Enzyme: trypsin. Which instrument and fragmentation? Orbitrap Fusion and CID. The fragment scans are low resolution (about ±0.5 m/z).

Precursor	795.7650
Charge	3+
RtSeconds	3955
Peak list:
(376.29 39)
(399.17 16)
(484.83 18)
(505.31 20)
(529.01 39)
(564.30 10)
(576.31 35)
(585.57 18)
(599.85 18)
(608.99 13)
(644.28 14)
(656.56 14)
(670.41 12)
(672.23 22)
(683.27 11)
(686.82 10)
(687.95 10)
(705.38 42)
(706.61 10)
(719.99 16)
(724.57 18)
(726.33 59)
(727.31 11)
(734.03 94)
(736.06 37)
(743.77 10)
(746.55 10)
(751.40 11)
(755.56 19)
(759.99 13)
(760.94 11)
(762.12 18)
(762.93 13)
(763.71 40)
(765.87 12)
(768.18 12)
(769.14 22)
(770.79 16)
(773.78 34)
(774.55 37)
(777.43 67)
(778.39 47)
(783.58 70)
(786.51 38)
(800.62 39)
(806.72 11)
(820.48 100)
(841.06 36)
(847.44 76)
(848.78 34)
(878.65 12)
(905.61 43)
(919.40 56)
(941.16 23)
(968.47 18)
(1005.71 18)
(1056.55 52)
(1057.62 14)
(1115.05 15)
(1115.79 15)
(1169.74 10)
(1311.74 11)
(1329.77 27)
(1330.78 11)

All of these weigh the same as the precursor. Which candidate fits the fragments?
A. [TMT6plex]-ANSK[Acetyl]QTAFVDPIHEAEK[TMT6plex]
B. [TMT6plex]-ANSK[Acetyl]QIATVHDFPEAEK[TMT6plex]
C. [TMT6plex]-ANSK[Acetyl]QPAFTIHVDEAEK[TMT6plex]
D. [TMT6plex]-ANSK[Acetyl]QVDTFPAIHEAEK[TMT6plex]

[TMT6plex]-ANSK[Acetyl]QPAFTIHVDEAEK[TMT6plex], choice C.

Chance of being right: 99%
Fragment matches:
y1 +K[TMT6plex]	376.29
y2 +E	505.31
y3 +A	576.31
y4 +E	705.38
y5 +D	820.48
y6 +V	919.40
y7 +H	1056.55
y8 +I	1169.74
y8^2	585.57
b7	968.47
b7^2	484.83
b9^2 +FT	608.99
b10 +I	1329.77
b11^2 +H	734.03
b12^2 +V	783.58
b13^2 +D	841.06
b14^2 +E	905.61
b15^2 +A	941.16
b16^2 +E	1005.71
b9-H2O^2	599.85
b10-H2O	1311.74
b10-H2O^2	656.56
b12-H2O^2	774.55
y7+i	1057.62
b10+i	1330.78